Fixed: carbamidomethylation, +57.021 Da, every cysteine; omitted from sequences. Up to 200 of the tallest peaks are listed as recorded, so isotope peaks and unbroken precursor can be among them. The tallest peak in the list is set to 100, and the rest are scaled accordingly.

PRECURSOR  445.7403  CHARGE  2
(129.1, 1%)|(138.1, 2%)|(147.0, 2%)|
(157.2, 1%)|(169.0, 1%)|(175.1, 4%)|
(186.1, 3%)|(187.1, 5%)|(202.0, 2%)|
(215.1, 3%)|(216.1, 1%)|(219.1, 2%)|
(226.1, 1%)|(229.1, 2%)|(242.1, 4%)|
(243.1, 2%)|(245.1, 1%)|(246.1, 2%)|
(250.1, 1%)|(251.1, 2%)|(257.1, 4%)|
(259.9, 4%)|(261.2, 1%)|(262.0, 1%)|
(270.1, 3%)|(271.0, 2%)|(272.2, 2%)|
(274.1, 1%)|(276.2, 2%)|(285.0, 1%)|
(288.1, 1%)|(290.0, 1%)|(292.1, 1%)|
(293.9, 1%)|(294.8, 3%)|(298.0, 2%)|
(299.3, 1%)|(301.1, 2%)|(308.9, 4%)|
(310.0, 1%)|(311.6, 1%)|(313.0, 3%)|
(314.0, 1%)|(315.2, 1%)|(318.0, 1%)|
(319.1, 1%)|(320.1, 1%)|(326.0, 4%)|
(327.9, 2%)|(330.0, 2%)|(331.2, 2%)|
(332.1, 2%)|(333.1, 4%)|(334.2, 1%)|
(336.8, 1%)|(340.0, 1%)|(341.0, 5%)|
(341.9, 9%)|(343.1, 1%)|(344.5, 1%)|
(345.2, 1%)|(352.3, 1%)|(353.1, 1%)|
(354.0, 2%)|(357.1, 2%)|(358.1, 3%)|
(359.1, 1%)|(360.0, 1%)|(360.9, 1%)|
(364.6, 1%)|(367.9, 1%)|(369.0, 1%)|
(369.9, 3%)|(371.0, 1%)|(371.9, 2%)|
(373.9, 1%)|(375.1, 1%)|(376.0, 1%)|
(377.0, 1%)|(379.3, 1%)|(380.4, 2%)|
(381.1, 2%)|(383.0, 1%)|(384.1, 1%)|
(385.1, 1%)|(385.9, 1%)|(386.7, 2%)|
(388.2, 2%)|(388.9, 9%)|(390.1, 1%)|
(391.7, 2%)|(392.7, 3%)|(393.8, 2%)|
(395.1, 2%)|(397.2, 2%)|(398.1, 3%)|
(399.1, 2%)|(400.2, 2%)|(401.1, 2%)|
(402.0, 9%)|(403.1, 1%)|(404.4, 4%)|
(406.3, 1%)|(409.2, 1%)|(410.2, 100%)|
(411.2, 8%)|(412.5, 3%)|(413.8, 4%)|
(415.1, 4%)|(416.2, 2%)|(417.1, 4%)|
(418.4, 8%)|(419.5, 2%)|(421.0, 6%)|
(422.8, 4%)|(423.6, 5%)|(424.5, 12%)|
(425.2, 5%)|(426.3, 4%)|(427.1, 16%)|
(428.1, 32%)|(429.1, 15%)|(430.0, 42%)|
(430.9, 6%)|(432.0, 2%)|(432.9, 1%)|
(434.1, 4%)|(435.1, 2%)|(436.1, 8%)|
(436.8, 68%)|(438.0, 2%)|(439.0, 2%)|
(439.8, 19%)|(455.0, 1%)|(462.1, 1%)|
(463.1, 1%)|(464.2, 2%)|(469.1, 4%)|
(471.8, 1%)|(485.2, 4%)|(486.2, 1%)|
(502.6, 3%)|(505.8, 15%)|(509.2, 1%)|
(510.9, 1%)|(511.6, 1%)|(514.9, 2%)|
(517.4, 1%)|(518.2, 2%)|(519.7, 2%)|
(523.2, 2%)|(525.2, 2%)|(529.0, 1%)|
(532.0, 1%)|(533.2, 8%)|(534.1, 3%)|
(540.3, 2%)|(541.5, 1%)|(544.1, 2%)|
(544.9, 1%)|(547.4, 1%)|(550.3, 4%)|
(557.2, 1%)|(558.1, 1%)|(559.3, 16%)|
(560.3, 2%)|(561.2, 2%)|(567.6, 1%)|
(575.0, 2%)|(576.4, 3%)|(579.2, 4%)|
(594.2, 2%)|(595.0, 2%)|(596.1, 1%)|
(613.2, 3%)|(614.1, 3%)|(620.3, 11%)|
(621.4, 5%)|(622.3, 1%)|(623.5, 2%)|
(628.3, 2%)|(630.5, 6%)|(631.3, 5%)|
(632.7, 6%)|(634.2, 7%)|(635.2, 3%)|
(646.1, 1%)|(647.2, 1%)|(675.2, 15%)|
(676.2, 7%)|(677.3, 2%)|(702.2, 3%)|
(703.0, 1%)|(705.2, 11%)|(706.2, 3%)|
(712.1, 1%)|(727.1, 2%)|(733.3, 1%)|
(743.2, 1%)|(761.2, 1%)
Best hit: ANATAW[Oxidation]LK
Confidence in the match: leaning, 75%
Observed mass: 889.466 Da
Interpreted peaks:
mz,ion
147.0,y1 +K
533.2,y4 +AW[Oxidation]L
634.2,y5 +T
705.2,y6 +A
410.2,y7 2+ +N
186.1,b2 +AN
257.1,b3 +A
358.1,b4 +T
341.0,b4-NH3
613.2,b6-H2O
614.1,b6-NH3
436.8,precursor-H2O 2+
534.1,y4 isotope
635.2,y5 isotope
706.2,y6 isotope

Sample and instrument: The analysed material came from Escherichia coli. Conditions of this sample: method: C18 nanoLC, Orbitrap Fusion Lumos, positive mode, DDA CID. The protease here was trypsin. Ion dissociation was performed by CID. MS2 resolution: low (0.5 m/z tolerance).